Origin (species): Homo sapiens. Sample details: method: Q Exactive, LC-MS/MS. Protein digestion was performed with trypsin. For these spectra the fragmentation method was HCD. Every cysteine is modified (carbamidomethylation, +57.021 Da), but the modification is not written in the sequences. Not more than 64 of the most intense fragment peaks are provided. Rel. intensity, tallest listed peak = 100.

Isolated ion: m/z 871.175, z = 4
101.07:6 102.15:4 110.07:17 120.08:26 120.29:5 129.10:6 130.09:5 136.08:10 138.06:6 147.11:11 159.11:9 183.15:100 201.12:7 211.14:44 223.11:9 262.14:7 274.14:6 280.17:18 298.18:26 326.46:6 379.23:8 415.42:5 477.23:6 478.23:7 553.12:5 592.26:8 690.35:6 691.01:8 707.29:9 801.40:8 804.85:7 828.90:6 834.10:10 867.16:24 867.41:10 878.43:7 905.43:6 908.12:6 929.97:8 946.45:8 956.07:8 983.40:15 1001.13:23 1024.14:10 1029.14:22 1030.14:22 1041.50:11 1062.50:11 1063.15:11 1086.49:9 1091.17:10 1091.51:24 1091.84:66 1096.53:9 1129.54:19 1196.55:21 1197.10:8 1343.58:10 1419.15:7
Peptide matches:
#1 PLSVSYDQATSLRILNN[+0.9840]GHAFNVEFDDSQDK - fair
#2 PLSVSYDQATSLRILN[+0.9840]NGHAFNVEFDDSQDK - speculative
#3 PLSVSYDQATSLRILNNGHAFNVEFDDSQDK via the M+1 peak - speculative
Organism: Homo sapiens
Peak annotations for the leading candidate: immonium Q 101.07, immonium H 110.07, immonium F 120.08, y1-H2O 129.10, y1-NH3 130.09, immonium Y 136.08, y1 147.11, a2 183.15, int LS 201.12, b2 211.14, y2 262.14, int SVS 274.14, b3-H2O 280.17, b3 298.18, b4-H2O 379.23, y4 477.23, y5 592.26, y6 707.29, y14^2+ 804.85, y8 983.40, y27^3+ 1029.14, b10 1062.50, y29^3+ 1091.17, y29^3+ isotope 1091.51, y29^3+ 2nd isotope 1091.84, y11 1343.58